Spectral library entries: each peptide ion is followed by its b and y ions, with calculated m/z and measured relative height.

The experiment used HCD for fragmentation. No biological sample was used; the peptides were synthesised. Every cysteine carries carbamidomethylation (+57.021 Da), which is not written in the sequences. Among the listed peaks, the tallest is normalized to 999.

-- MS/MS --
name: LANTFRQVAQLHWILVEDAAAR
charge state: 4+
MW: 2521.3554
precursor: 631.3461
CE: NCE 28
175.12 <143> <y(1)>
185.13 <428> <b(2)>
246.16 <71> <y(2)>
299.17 <71> <b(3)>
317.19 <143> <y(3)>
388.23 <143> <y(4)>
503.26 <357> <y(5)>
565.31 <71> <b(10)²⁺>
621.85 <71> <b(11)²⁺>
632.30 <428> <y(6)>
690.38 <214> <b(12)²⁺>
708.39 <214> <y(18)³⁺>
731.37 <285> <y(7)>
742.07 <214> <y(19)³⁺>
761.41 <143> <y(13)²⁺>
780.09 <856> <y(20)³⁺>
783.42 <357> <b(13)²⁺>
803.76 <714> <y(21)³⁺>
831.45 <214> <b(7)>
839.96 <642> <b(14)²⁺>
844.45 <214> <y(8)>
846.47 <71> <y(15)²⁺>
896.50 <999> <b(15)²⁺>
946.04 <214> <b(16)²⁺>
957.54 <143> <y(9)>
1010.56 <71> <b(17)²⁺>

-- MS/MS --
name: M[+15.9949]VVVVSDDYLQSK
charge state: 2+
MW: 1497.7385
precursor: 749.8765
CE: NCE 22
147.11 <20> <y(1)>
234.14 <110> <y(2)>
247.11 <629> <b(2)>
346.18 <999> <b(3)>
362.20 <80> <y(3)>
445.25 <579> <b(4)>
475.29 <40> <y(4)>
544.32 <330> <b(5)>
626.82 <30> <y(11)²⁺>
631.35 <50> <b(6)>
638.35 <40> <y(5)>
746.38 <20> <b(7)>
753.38 <40> <y(6)>
861.40 <20> <b(8)>
868.40 <120> <y(7)>
955.44 <669> <y(8)>
1024.47 <20> <b(9)>
1054.51 <669> <y(9)>
1137.55 <40> <b(10)>
1153.57 <709> <y(10)>
1252.64 <450> <y(11)>
1265.61 <30> <b(11)>
1351.71 <20> <y(12)>

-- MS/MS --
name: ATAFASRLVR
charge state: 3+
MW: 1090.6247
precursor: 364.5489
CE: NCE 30
173.09 <130> <b(2)>
175.12 <220> <y(1)>
274.19 <20> <y(2)>
315.71 <30> <y(5)²⁺>
351.22 <180> <y(6)²⁺>
387.27 <50> <y(3)>
424.76 <480> <y(7)²⁺>
460.28 <999> <y(8)²⁺>
510.80 <320> <y(9)²⁺>
701.44 <20> <y(6)>

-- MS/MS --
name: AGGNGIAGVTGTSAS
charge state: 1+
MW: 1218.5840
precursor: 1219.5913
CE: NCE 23
523.24 <290> <y(6)>
679.33 <949> <y(8)>
697.36 <999> <b(9)>
750.36 <809> <y(9)>
798.41 <500> <b(10)>
855.43 <370> <b(11)>
920.47 <160> <y(11)>
956.48 <629> <b(12)>
1043.51 <250> <b(13)>
1091.53 <170> <y(13)>
1114.55 <709> <b(14)>

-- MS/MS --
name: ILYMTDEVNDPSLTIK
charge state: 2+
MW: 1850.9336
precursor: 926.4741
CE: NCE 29
147.11 <80> <y(1)>
227.18 <599> <b(2)>
260.20 <80> <y(2)>
361.24 <180> <y(3)>
390.24 <400> <b(3)>
474.33 <30> <y(4)>
521.28 <30> <b(4)>
561.36 <20> <y(5)>
658.41 <999> <y(6)>
731.86 <30> <y(13)²⁺>
737.35 <20> <b(6)>
773.44 <120> <y(7)>
813.39 <20> <y(14)²⁺>
866.40 <20> <b(7)>
887.48 <470> <y(8)>
965.46 <20> <b(8)>
986.55 <270> <y(9)>
1115.59 <220> <y(10)>
1230.62 <350> <y(11)>
1331.67 <569> <y(12)>
1462.71 <260> <y(13)>
1625.77 <210> <y(14)>

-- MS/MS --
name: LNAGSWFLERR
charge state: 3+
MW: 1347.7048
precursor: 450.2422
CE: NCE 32
166.11 <20> <y(2)²⁺>
175.12 <170> <y(1)>
228.13 <160> <b(2)>
287.18 <10> <y(4)²⁺>
299.17 <10> <b(3)>
331.22 <140> <y(2)>
360.71 <40> <y(5)²⁺>
453.75 <80> <y(6)²⁺>
460.26 <20> <y(3)>
497.27 <140> <y(7)²⁺>
525.78 <350> <y(8)²⁺>
561.30 <939> <y(9)²⁺>
573.35 <50> <y(4)>
618.32 <999> <y(10)²⁺>
720.42 <30> <y(5)>
889.46 <40> <b(8)>

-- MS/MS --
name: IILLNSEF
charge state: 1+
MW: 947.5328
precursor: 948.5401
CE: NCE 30
166.09 <20> <y(1)>
227.18 <999> <b(2)>
295.13 <40> <y(2)>
340.26 <809> <b(3)>
382.16 <50> <y(3)>
453.34 <80> <b(4)>
496.20 <30> <y(4)>
567.39 <30> <b(5)>
609.29 <20> <y(5)>
654.42 <20> <b(6)>
722.37 <20> <y(6)>

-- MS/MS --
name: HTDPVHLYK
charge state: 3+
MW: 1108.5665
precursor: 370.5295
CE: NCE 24
147.11 <160> <y(1)>
226.10 <10> <b(4)²⁺>
239.11 <90> <b(2)>
280.66 <440> <y(4)²⁺>
310.18 <140> <y(2)>
344.16 <460> <b(6)²⁺>
354.14 <729> <b(3)>
378.72 <999> <y(6)²⁺>
400.71 <240> <b(7)²⁺>
423.26 <260> <y(3)>
436.24 <70> <y(7)²⁺>
451.19 <270> <b(4)>
482.24 <110> <b(8)²⁺>
486.76 <90> <y(8)²⁺>
550.26 <360> <b(5)>
560.32 <480> <y(4)>
659.39 <80> <y(5)>
687.32 <50> <b(6)>
756.44 <110> <y(6)>
800.40 <10> <b(7)>

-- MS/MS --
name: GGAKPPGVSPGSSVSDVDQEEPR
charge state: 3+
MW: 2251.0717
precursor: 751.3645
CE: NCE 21
272.17 <160> <y(2)>
314.18 <30> <b(4)>
376.21 <20> <b(9)²⁺>
401.21 <70> <y(3)>
453.25 <20> <b(11)²⁺>
496.76 <50> <b(12)²⁺>
530.26 <40> <y(4)>
537.74 <40> <y(9)²⁺>
540.28 <40> <b(13)²⁺>
587.27 <30> <y(10)²⁺>
589.81 <160> <b(14)²⁺>
630.79 <10> <y(11)²⁺>
633.33 <100> <b(15)²⁺>
658.32 <50> <y(5)>
664.38 <110> <b(8)>
674.30 <10> <y(12)²⁺>
690.84 <70> <b(16)²⁺>
740.38 <140> <b(17)²⁺>
751.34 <999> <y(14)²⁺>
773.34 <180> <y(6)>
794.86 <90> <y(15)²⁺>
797.89 <40> <b(18)²⁺>
861.92 <30> <b(19)²⁺>
872.41 <60> <y(7)>
905.48 <10> <b(11)>
926.44 <40> <b(20)²⁺>
969.96 <30> <y(19)²⁺>
987.44 <100> <y(8)>
990.96 <90> <b(21)²⁺>
1074.47 <360> <y(9)>
1079.55 <20> <b(13)>
1173.54 <40> <y(10)>
1178.62 <20> <b(14)>
1260.57 <20> <y(11)>

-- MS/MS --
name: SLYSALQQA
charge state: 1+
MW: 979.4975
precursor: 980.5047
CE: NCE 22
218.11 <110> <y(2)>
346.17 <500> <y(3)>
364.19 <30> <b(3)>
451.22 <50> <b(4)>
459.26 <280> <y(4)>
522.26 <330> <b(5)>
530.29 <140> <y(5)>
617.33 <609> <y(6)>
635.34 <749> <b(6)>
763.40 <819> <b(7)>
780.39 <300> <y(7)>
891.46 <999> <b(8)>

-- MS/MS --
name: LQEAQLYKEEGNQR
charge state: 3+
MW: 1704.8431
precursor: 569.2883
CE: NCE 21
242.15 <240> <b(2)>
371.19 <40> <b(3)>
430.71 <30> <y(7)²⁺>
442.23 <10> <b(4)>
474.24 <30> <y(4)>
512.25 <30> <y(8)²⁺>
552.29 <20> <b(9)²⁺>
568.79 <60> <y(9)²⁺>
603.28 <20> <y(5)>
616.81 <20> <b(10)²⁺>
632.82 <40> <y(10)²⁺>
668.34 <160> <y(11)²⁺>
732.33 <30> <y(6)>
732.86 <999> <y(12)²⁺>
796.89 <140> <y(13)²⁺>
846.44 <10> <b(7)>

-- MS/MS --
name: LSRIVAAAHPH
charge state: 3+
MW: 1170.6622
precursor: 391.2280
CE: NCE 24
156.08 <150> <y(1)>
195.60 <110> <y(3)²⁺>
201.12 <30> <b(2)>
231.12 <160> <y(4)²⁺>
235.66 <40> <b(4)²⁺>
253.13 <629> <y(2)>
266.63 <230> <y(5)²⁺>
285.19 <130> <b(5)²⁺>
302.15 <160> <y(6)²⁺>
320.71 <70> <b(6)²⁺>
351.69 <30> <y(7)²⁺>
356.23 <40> <b(7)²⁺>
357.22 <110> <b(3)>
390.19 <140> <y(3)>
460.28 <80> <b(9)²⁺>
461.23 <290> <y(4)>
470.31 <270> <b(4)>
486.28 <80> <y(9)²⁺>
529.80 <999> <y(10)²⁺>
532.26 <460> <y(5)>
569.38 <330> <b(5)>
603.30 <549> <y(6)>
640.41 <320> <b(6)>
702.37 <20> <y(7)>
711.45 <160> <b(7)>
782.49 <170> <b(8)>

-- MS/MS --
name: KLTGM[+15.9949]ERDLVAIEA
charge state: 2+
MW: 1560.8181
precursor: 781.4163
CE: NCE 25
219.10 <118> <y(2)>
242.19 <59> <b(2)>
332.18 <59> <y(3)>
580.31 <294> <b(10)²⁺>
615.83 <764> <b(11)²⁺>
672.37 <999> <b(12)²⁺>
736.89 <940> <b(13)²⁺>
1159.61 <118> <b(10)>
1230.65 <118> <b(11)>

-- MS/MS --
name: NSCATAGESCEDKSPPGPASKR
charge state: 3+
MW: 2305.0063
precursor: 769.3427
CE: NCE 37
175.12 <160> <y(1)>
202.08 <150> <b(2)>
279.67 <10> <y(5)²⁺>
303.21 <20> <y(2)>
356.71 <80> <y(7)²⁺>
362.11 <170> <b(3)>
390.25 <40> <y(3)>
405.24 <230> <y(8)²⁺>
433.15 <20> <b(4)>
512.80 <30> <y(10)²⁺>
534.20 <20> <b(5)>
558.34 <70> <y(5)>
570.31 <20> <y(11)²⁺>
615.36 <100> <y(6)>
712.41 <330> <y(7)>
714.85 <50> <y(13)²⁺>
758.36 <100> <y(14)²⁺>
809.46 <999> <y(8)>
822.89 <20> <y(15)²⁺>
851.40 <220> <y(16)²⁺>
886.92 <220> <y(17)²⁺>
896.49 <360> <y(9)>
937.44 <210> <y(18)²⁺>
972.96 <140> <y(19)²⁺>
1024.59 <160> <y(10)>
1052.97 <70> <y(20)²⁺>
1096.49 <10> <y(21)²⁺>
1139.62 <90> <y(11)>
1268.66 <40> <y(12)>
1428.69 <10> <y(13)>
1515.72 <30> <y(14)>